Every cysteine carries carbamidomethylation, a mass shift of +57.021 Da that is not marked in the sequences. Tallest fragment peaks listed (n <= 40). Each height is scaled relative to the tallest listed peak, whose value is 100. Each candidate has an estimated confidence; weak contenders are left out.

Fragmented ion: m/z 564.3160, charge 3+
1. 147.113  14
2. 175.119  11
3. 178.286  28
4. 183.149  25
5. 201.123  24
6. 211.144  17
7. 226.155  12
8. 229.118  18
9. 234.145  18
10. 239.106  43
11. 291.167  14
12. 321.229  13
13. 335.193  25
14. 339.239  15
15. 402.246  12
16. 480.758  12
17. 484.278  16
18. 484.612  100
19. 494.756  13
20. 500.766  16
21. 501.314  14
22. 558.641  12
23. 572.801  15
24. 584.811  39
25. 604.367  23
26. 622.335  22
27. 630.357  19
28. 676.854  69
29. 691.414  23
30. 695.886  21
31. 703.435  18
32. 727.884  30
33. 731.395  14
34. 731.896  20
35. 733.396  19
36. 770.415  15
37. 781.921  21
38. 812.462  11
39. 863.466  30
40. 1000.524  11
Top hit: KPLPSPAHCVGVITSK 99%
Formula: C75H127N21O21S
Calculated monoisotopic mass: 1689.9236 Da
Precursor mass error: +1.5 ppm
Intensity explained: 53%
Bond coverage: 13 of 15
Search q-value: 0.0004
Source protein: Exodeoxyribonuclease 7 large subunit (xseA, Q8XAB0)
Location: 133-148
Measured neutral mass: 1689.926 Da
Annotation: 676.854 -> y13^2+, 584.811 -> y11^2+, 863.466 -> y8, 335.193 -> y3, 183.149 -> internal-PL-28, 691.414 -> b7, 604.367 -> y6, 622.335 -> b12^2+, 781.921 -> y15^2+, 733.396 -> y14^2+, 234.145 -> y2, 703.435 -> y7, 211.144 -> internal-PL, 500.766 -> y9^2+, 339.239 -> b3, 572.801 -> b11^2+, 147.113 -> y1, 321.229 -> b3-18, 494.756 -> b9^2+, 558.641 -> p-17^3+, 226.155 -> b2, 1000.524 -> y9

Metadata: Derived from Escherichia coli. Conditions of this sample: run type: fraction series; strain: K12; material: affinity pull-down eluate from cell lysate; genotype: SPA-tagged nusG; treatment: anti-FLAG pull-down, bait NusG; extract: sulfo-SDA crosslinked tryptic peptides, peptide size exclusion fraction; fraction: SEC fraction 10. The peptides come from proteins digested with trypsin. Spectrometer: Orbitrap Fusion Lumos.